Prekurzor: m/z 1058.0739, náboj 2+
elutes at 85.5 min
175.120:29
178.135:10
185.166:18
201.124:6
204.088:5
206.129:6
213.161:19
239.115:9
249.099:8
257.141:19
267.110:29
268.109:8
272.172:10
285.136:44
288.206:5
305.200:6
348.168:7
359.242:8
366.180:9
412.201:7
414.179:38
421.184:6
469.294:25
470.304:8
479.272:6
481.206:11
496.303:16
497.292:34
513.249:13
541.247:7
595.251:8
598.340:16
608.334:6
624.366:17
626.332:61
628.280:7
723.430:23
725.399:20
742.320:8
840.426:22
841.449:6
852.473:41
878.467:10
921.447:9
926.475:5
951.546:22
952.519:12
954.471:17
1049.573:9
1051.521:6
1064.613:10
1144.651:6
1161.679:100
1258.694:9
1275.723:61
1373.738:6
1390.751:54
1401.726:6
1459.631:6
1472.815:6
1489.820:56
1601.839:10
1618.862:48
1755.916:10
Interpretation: LVFHEVDNPLVEVQHALR
Match confidence: 0.99
Modified residues: none | Error: +2.8 ppm | Share of listed intensity explained: 87% | Cleavages seen: 16 of 17 | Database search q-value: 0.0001 | Residues the ladder does not order: L1-V2
Annotated peaks: [(175.120, "y1"), (288.206, "y2"), (359.242, "y3"), (496.303, "y4"), (624.366, "y5"), (723.430, "y6"), (852.473, "y7"), (951.546, "y8"), (1064.613, "y9"), (1161.679, "y10"), (1275.723, "y11"), (1390.751, "y12"), (1489.820, "y13"), (1618.862, "y14"), (1755.916, "y15"), (878.467, "y15++"), (213.161, "b2"), (497.292, "b4"), (626.332, "b5"), (725.399, "b6"), (840.426, "b7"), (954.471, "b8"), (1051.521, "b9"), (1144.651, "y10-NH3"), (1258.694, "y11-NH3"), (1373.738, "y12-NH3"), (479.272, "b4-H2O"), (1601.839, "b14-H2O"), (185.166, "a2"), (469.294, "a4"), (598.340, "a5"), (926.475, "a8"), (1049.573, "p-NH3++"), (239.115, "internal HE-CO"), (249.099, "internal HE-H2O"), (257.141, "internal FH-CO"), (267.110, "internal HE"), (285.136, "internal FH"), (348.168, "internal HEV-H2O"), (366.180, "internal HEV"), (414.179, "internal FHE"), (481.206, "internal HEVD"), (513.249, "internal VFHE")]

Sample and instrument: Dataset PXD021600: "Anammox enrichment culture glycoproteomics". The study's record names Candidatus Kuenenia stuttgartensis and Candidatus Brocadia sapporoensis. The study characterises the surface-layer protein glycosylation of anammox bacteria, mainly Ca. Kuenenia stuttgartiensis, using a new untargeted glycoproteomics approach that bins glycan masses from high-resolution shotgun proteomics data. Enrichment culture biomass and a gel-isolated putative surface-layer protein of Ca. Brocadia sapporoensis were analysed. Sample details: material: enrichment culture biomass. Cleavage enzyme: trypsin. Instrument and fragmentation method: Q Exactive, HCD.